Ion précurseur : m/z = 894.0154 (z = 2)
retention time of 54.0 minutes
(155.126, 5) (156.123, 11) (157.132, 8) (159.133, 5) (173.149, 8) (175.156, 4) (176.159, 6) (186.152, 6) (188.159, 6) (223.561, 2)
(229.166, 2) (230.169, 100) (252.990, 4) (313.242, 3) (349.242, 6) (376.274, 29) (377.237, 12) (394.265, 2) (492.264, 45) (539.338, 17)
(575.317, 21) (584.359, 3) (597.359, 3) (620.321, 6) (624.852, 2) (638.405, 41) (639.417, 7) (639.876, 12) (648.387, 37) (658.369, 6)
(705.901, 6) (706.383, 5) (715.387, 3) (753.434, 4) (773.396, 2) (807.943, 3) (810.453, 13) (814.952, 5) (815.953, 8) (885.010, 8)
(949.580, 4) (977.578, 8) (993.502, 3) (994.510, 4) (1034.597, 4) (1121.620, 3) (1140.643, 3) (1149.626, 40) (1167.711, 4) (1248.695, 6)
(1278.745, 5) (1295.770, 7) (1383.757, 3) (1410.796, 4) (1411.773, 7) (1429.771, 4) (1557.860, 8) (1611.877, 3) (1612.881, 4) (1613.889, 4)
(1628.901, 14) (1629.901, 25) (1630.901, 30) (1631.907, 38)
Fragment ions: y1 +K(tmt) = 376.274, y2 +Y = 539.338, y3 +V = 638.405, y4 +D = 753.434, y5 +G = 810.453, y6 +K(tmt) = 1167.711, y6++ = 584.359, y7 +Q = 1295.770, y7++ = 648.387, y8 +D = 1410.796, y8++ = 705.901, b1 +(tmt)-F = 377.237, b2 +D = 492.264, b3 +Q = 620.321, b4 +K(tmt) = 977.578, b5 +G = 1034.597, b6 +D = 1149.626, b6++ = 575.317, b7 +V = 1248.695, b7++ = 624.852, b8++ +Y = 706.383, y7-NH3 = 1278.745, y7-NH3++ = 639.876, a1 = 349.242, a4 = 949.580, p-H2O++ = 885.010, internal-DQK(tmt)G = 658.369, tag ion = 230.169
Top hit: (tmt)-FDQK(tmt)GDVYK(tmt)
Conf.: firm
Mods: a TMT 6/10/11-plex tag on the N-terminus, a TMT 6/10/11-plex tag on K4 and a TMT 6/10/11-plex tag on K9
Molecular formula: C74[13C]12H134N15[15N]3O22
Theoretical neutral mass: 1786.0234 Da
Intensity explained: 64%
Bond coverage: 8 of 8
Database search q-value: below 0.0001
Protein: Lipoamide acyltransferase component of branched-chain alpha-keto acid dehydrogenase complex, mitochondrial (Dbt, P53395)
Location: 432-440
Observed mass: 1786.016 Da
Residues the ladder does not order: none

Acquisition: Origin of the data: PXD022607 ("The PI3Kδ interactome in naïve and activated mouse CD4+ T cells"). Source species: Mus musculus. Proteins were cut into peptides with trypsin. Fragmentation was carried out by HCD, with Q Exactive Plus as the instrument.